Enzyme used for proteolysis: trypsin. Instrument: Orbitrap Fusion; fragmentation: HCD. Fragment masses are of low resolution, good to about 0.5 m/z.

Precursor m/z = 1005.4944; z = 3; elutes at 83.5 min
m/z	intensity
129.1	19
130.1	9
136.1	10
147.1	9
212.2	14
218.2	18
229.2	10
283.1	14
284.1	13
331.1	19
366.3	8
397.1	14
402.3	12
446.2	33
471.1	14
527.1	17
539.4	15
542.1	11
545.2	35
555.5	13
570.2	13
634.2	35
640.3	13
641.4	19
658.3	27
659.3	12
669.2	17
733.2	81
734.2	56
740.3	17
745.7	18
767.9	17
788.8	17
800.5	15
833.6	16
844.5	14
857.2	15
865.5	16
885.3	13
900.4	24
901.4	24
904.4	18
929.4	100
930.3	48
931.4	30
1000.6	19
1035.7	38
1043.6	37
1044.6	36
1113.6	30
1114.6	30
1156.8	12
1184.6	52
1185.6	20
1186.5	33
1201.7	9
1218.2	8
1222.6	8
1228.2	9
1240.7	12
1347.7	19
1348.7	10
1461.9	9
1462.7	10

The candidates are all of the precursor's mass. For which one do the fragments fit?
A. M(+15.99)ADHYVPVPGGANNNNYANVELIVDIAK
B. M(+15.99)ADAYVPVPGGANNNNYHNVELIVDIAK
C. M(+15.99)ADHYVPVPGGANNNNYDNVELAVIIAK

Answer: A, M(+15.99)ADHYVPVPGGANNNNYANVELIVDIAK. Matching the b and y ions to the spectrum gives 18 for A, 8 for B and 13 for C.

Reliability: almost certain, 98%
Fragment ions: 129.1 is y1-H2O; 136.1 is imm(Y); 147.1 is y1; 218.2 is y2; 331.1 is y3; 446.2 is y4; 471.1 is b4; 542.1 is b10++; 545.2 is y5; 634.2 is b5; 640.3 is y6-H2O; 641.4 is y6-NH3; 658.3 is y6; 659.3 is y6 isotope; 733.2 is b6; 788.8 is y14++; 900.4 is y8; 929.4 is b8; 930.3 is b8 isotope; 1043.6 is y20++; 1113.6 is y10; 1184.6 is y11; 1185.6 is y11 isotope; 1347.7 is y12; 1348.7 is y12 isotope